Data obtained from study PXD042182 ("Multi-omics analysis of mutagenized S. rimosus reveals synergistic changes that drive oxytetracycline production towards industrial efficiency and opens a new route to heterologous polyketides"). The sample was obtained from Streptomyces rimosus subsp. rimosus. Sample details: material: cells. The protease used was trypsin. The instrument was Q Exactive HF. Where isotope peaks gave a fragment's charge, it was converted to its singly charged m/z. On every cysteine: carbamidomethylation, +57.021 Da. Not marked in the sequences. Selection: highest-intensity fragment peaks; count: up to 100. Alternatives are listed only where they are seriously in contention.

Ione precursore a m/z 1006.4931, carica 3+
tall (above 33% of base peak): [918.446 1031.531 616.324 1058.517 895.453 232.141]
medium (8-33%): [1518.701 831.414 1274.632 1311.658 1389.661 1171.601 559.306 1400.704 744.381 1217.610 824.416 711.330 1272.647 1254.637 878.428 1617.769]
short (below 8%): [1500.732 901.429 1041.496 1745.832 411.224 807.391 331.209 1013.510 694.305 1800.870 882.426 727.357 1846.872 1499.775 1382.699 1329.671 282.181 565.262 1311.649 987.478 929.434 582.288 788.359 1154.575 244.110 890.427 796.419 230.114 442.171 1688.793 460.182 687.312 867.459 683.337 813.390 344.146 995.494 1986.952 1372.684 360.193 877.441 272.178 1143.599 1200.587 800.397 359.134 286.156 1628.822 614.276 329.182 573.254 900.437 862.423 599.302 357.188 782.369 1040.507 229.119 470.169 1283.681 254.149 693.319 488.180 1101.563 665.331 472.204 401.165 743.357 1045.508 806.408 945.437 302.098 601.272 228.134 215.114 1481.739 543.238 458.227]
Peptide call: PALEGNELAYLTGAVEDGWISSQGPMVGR (firm)
PTMs: none
Formula: C132H205N35O44S
Explained intensity: 88%
Bond coverage: 23 of 28
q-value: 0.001
What each peak is: 232.14 is y2; 331.21 is y3; 559.31 is y5; 616.32 is y6; 744.38 is y7; 831.41 is y8; 918.45 is y9; 1031.53 is y10; 1217.61 is y11; 1274.63 is y12; 1389.66 is y13; 1518.70 is y14; 1617.77 is y15; 1688.79 is y16; 1745.83 is y17; 1846.87 is y18; 282.18 is b3; 411.22 is b4; 582.29 is b6; 711.33 is b7; 824.42 is b8; 895.45 is b9; 1058.52 is b10; 1171.60 is b11; 1272.65 is b12; 1329.67 is b13; 1400.70 is b14; 1499.78 is b15; 1628.82 is b16; 1800.87 is b18; 1986.95 is b19; 215.11 is y2-17; 599.30 is y6-17; 727.36 is y7-17; 900.44 is y9-18; 1200.59 is y11-17; 565.26 is b6-17; 693.32 is b7-18; 694.31 is b7-17; 806.41 is b8-18; 807.39 is b8-17; 877.44 is b9-18; 878.43 is b9-17; 1040.51 is b10-18; 1041.50 is b10-17; 1154.58 is b11-17; 1254.64 is b12-18; 1311.66 is b13-18; 1382.70 is b14-18; 683.34 is a7; 796.42 is a8; 867.46 is a9; 1143.60 is a11; 228.13 is int(GAV); 229.12 is int(VE); 230.11 is int(TGA); 244.11 is int(GW); 302.10 is int(EDG); 329.18 is int(TGAV); 344.15 is int(VED); 359.13 is int(DGW); 401.17 is int(VEDG); 488.18 is int(EDGW)